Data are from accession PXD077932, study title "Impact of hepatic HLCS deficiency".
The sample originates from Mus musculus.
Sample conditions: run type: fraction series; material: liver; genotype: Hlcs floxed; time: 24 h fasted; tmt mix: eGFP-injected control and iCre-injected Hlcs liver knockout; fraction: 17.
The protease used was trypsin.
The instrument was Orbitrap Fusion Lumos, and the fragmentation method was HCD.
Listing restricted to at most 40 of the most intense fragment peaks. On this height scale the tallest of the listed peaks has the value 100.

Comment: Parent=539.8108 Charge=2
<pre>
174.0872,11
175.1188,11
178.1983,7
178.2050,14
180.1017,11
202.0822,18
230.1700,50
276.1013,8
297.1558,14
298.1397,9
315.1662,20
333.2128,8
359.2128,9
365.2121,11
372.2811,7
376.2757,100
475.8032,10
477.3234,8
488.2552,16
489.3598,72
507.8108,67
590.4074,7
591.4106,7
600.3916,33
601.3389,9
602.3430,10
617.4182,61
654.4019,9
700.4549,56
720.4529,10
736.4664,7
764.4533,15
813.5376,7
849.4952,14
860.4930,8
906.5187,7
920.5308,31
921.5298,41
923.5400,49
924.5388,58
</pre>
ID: NSLM[Oxidation]QLK[TMT6plex]
Certainty: 0.99
Chemical formula: C43[13C]4H84N11[15N]O14S; Monoisotopic mass: 1077.6055 Da; Mass error: +1.4 ppm; Share of listed intensity explained: 58%; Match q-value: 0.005; From protein: Hydroxyproline dehydrogenase (Prodh2, Q8VCZ9); Location: 154-160; Species: Mus musculus; Measured neutral mass: 1077.607 Da; Order not fixed by the main ion series: N1-S2
Peak labels:
a2 174.0872
b2 202.0822
whole tag 230.1700
b3-H2O 297.1558
b3-NH3 298.1397
b3 315.1662
y1 376.2757
y2 489.3598
prec-CH4SO++ 507.8108
y3-NH3 600.3916
y3 617.4182
y4-CH4SO 700.4549
y4 764.4533
y5-CH4SO 813.5376